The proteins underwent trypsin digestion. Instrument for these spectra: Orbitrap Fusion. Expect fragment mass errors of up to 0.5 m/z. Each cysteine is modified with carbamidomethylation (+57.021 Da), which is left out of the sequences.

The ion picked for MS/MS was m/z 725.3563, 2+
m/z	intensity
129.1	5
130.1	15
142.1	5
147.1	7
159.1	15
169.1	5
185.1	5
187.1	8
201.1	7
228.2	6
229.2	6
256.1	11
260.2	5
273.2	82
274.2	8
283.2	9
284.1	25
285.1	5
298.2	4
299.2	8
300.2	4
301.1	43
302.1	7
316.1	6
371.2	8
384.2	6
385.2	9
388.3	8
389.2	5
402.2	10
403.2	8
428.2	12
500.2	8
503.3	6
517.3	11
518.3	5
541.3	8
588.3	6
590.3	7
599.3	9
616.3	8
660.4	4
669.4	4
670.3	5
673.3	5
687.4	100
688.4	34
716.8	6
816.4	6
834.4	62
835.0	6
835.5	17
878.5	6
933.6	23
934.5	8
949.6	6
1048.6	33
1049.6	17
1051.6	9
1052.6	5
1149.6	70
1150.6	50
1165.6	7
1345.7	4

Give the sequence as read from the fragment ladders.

The precursor at m/z 725.3563, charge 2+, has a neutral mass of 1448.698 Da.

Series: y; read from: C-terminus; start: water plus a proton (19.018):
y1 147.1: +128.1 = K/Q
y2 260.2: +113.1 = L/I
y3 388.3: +128.1 = K/Q
y4 503.3: +115.0 = D
y5 590.3: +87.0 = S
y6 687.4: +97.1 = P
y7 834.4: +147.0 = F
y8 933.6: +99.2 = V
y9 1048.6: +115.0 = D
y10 1149.6: +101.0 = T
Last y ion to MH+: 300.1 = perhaps H + Y, or N + W (order unknown)

b series, reading in from the N-terminus, initial value a proton (1.007):
b2 301.1: +300.1 = perhaps H + Y, or N + W (order unknown)
b3 402.2: +101.1 = T
b4 517.3: +115.1 = D
b5 616.3: +99.0 = V

From these steps alone: [gap 300.1]TDVFPSD(K/Q)L(K/Q). Leu and Ile weigh the same, so both are written L.

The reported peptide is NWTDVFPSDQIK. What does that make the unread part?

The gap of 300.1 is NW, calculated 300.122.
Whole peptide: calculated 1448.694 Da, measured 1448.698.

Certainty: 99%
Identified fragments: y(1) 147.1 | y(2) 260.2 | y(3) 388.3 | y(4) 503.3 | y(5) 590.3 | y(6) 687.4 | y(7) 834.4 | y(8) 933.6 | y(9) 1048.6 | y(10) 1149.6 | b(2) 301.1 | b(3) 402.2 | b(4) 517.3 | b(5) 616.3 | y(1)-18 129.1 | y(1)-17 130.1 | y(3)-17 371.2 | y(6)-18 669.4 | y(6)-17 670.3 | y(7)-18 816.4 | b(2)-18 283.2 | b(2)-17 284.1 | b(3)-18 384.2 | b(3)-17 385.2 | b(4)-17 500.2 | b(5)-17 599.3 | a(2) 273.2 | a(5) 588.3 | Imm-W 159.1 | b(4) M+1 518.3 | y(6) M+1 688.4 | y(8) M+1 934.5 | y(9) M+1 1049.6 | y(10) M+1 1150.6